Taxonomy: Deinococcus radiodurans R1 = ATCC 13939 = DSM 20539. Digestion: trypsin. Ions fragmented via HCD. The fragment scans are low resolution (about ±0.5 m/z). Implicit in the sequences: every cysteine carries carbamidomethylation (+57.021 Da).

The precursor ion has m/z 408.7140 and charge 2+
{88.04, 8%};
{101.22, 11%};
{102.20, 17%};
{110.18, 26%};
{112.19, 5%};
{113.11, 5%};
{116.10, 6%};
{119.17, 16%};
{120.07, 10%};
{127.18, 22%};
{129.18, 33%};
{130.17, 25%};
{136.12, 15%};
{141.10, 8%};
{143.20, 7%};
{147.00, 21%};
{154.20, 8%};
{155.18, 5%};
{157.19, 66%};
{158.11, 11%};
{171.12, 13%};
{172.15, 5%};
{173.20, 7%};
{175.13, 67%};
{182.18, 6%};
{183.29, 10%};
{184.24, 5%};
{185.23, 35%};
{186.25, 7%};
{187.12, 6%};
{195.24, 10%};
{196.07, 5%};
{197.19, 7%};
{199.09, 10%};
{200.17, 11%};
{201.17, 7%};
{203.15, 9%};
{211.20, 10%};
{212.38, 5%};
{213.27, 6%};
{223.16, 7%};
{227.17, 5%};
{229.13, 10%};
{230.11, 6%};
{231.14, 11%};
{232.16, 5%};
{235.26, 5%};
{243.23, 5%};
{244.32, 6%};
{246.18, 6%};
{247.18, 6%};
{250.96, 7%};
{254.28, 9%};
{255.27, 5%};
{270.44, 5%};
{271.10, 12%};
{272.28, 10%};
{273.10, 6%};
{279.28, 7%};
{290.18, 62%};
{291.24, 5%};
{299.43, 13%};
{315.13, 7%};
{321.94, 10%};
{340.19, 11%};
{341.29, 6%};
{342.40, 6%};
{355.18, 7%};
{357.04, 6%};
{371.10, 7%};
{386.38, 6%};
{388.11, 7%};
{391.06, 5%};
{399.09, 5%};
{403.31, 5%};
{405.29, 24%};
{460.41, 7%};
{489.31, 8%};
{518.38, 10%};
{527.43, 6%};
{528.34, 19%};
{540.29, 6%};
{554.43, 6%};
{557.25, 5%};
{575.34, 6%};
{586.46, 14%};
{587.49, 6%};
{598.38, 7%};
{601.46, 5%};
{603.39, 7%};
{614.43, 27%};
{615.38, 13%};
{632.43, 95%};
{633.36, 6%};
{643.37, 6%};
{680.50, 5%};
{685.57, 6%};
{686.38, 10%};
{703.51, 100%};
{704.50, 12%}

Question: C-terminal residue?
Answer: Arginine [R].

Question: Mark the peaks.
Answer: y1 (175.13) | y2 (290.18) | y3 (405.29) | y4 (518.38) | y5 (632.43) | y6 (703.51) | b2 (185.23) | b3 (299.43) | b5 (527.43) | y6-NH3 (686.38) | a2 (157.19) | y5-H2O or a6 (614.43) | y5+i (633.36) | y6+i (704.50)

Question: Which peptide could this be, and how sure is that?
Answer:
  IANIDDR	99%

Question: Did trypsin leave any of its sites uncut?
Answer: None.

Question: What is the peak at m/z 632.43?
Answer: At m/z 632.43: y5, corresponding to the last 5 residues (NIDDR), charge 1+.

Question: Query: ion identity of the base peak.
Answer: The ion at m/z 703.51 is y6, corresponding to the last 6 residues (ANIDDR), charge 1+.